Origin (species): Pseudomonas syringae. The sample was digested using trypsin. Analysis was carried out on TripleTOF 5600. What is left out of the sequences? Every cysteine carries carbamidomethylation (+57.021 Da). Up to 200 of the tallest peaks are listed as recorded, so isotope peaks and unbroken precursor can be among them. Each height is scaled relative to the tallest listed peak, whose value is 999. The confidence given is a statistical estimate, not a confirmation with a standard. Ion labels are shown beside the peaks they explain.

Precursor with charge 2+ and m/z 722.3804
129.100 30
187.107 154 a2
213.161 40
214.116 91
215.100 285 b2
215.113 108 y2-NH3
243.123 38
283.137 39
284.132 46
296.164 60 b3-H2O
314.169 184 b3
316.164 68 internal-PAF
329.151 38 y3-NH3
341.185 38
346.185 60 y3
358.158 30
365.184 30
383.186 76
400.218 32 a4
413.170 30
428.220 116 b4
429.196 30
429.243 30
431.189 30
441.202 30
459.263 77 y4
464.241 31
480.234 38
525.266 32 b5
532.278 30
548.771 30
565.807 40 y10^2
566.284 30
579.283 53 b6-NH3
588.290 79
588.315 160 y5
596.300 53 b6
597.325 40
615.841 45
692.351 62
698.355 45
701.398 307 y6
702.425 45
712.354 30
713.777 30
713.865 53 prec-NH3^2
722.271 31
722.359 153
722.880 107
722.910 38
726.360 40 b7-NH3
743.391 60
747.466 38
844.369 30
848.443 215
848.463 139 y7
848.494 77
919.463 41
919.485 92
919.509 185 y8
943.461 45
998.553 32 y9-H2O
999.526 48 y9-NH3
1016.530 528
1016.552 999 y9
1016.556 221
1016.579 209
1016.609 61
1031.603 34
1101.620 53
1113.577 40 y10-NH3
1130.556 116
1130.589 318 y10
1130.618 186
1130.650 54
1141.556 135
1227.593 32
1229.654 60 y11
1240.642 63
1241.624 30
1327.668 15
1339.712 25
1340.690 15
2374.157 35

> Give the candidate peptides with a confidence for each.
DVVNPAFIELNGR [confident, 99%]

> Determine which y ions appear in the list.
y3, y4, y5, y6, y7, y8, y9, y10 and y11.